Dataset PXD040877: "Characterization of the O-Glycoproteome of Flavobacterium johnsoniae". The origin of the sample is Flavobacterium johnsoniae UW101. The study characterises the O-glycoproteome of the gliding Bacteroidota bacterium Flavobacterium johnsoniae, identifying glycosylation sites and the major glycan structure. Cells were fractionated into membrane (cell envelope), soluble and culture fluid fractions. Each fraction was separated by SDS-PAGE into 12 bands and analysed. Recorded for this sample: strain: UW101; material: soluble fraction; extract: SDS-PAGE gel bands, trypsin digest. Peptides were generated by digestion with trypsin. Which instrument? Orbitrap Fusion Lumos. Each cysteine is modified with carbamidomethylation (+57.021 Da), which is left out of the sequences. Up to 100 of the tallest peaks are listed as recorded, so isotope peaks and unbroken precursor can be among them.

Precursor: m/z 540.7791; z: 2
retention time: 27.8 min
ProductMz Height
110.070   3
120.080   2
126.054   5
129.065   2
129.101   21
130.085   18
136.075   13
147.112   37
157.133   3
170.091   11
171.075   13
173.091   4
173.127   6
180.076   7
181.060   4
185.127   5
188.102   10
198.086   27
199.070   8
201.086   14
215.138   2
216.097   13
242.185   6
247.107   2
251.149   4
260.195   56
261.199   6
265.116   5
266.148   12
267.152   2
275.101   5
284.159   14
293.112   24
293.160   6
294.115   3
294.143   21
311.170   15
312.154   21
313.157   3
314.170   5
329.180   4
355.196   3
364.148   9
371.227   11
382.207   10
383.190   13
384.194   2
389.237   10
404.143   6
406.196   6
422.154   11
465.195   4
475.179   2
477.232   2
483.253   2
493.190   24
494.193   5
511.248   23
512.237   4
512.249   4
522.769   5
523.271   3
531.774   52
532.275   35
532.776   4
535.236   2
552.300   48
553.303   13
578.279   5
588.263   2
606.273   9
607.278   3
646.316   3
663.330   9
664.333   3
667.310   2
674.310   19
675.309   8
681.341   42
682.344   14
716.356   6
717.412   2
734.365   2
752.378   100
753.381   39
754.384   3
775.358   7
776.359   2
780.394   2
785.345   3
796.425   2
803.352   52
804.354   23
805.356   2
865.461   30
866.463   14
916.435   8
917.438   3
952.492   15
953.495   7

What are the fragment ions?
* 752.38 = y_6+
* 260.20 = y_2+
* 803.35 = b_7-H2O+
* 531.77 = prec-H2O++
* 552.30 = y_4+
* 681.34 = y_5+
* 753.38 = y_6+ 13C
* 147.11 = y_1+
* 532.28 = prec-H2O++ 13C
* 865.46 = y_7+
* 198.09 = b_2-H2O+
* 493.19 = int AEYE
* 293.11 = int EY
* 511.25 = b_5-H2O+
* 804.35 = b_7-H2O+ 13C
* 129.10 = y_1-H2O+
* 312.15 = b_3-NH3+
* 674.31 = b_6-H2O+
* 130.09 = y_1-NH3+
* 952.49 = y_8+
* 311.17 = b_3-H2O+
* 866.46 = y_7+ 13C
* 201.09 = int AE
* 682.34 = y_5+ 13C
* 553.30 = y_4+ 13C
* 216.10 = b_2+
* 383.19 = b_4-NH3+
* 136.08 = Y immonium
* 371.23 = y_3-H2O+
* 422.15 = int EYE
* 389.24 = y_3+
* 188.10 = a_2+
* 382.21 = b_4-H2O+
* 663.33 = y_5-H2O+
* 364.15 = int AEY
* 675.31 = b_6-H2O+ 13C
* 199.07 = b_2-NH3+
* 916.44 = b_8-H2O+
* 953.50 = y_8+ 13C
* 406.20 = int YEI
* 242.19 = y_2-H2O+
* 261.20 = y_2+ 13C
* 404.14 = int EYE-H2O
* 494.19 = int AEYE 13C
* 185.13 = int IA
* 275.10 = int EY-H2O
* 314.17 = int IAE
* 265.12 = int EY-CO
* 532.78 = prec-H2O++ 13C2
* 329.18 = b_3+
* 512.25 = b_5-H2O+ 13C
* 512.24 = b_5-NH3+
* 173.09 = int AE-CO
* 917.44 = b_8-H2O+ 13C
* 664.33 = y_5-H2O+ 13C
* 157.13 = int IA-CO
* 313.16 = b_3-NH3+ 13C
* 754.38 = y_6+ 13C2
* 294.12 = int EY 13C
* 477.23 = int IAEY
* 805.36 = b_7-H2O+ 13C2
* 384.19 = b_4-NH3+ 13C
* 535.24 = int EYEI
* 734.37 = y_6-H2O+

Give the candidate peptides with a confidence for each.
QSIAEYEIK (confidence 0.99)